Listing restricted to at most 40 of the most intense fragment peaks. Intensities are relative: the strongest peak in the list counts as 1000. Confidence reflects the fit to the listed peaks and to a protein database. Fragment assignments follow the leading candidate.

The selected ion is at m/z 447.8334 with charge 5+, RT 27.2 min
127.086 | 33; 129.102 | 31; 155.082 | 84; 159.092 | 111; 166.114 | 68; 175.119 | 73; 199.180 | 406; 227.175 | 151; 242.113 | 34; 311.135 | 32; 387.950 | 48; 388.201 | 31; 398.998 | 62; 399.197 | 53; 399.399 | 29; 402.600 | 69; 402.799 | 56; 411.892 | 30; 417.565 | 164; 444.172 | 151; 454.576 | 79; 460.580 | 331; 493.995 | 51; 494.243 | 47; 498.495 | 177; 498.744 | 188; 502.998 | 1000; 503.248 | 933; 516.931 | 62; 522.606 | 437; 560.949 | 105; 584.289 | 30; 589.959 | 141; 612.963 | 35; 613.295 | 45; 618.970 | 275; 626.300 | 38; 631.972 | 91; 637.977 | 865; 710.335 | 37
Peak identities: y1 at 175.119 | y2++ at 166.114 | y9+++ at 417.565 | y10+++ at 460.580 | y11+++ at 522.606 | y12+++ at 560.949 | y13+++ at 589.959 | y14+++ at 618.970 | y15+++ at 637.977 | y16^5 at 402.600 | b2 at 227.175 | a2 at 199.180 | internal PG-CO at 127.086 | internal PG at 155.082 | internal PGS at 242.113 | internal PGSSD at 444.172 | imm W at 159.092 | y16^5 isotope at 402.799
Suggested sequence: LLPGSSDWEQQRHQLERR - high
Modified residues: none | Monoisotopic mass: 2234.1305 Da | Precursor error: +0.1 ppm | Explained intensity: 53%

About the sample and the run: Sample conditions: run type: standard. For these spectra the fragmentation method was HCD. These are synthetic peptides, not a digest.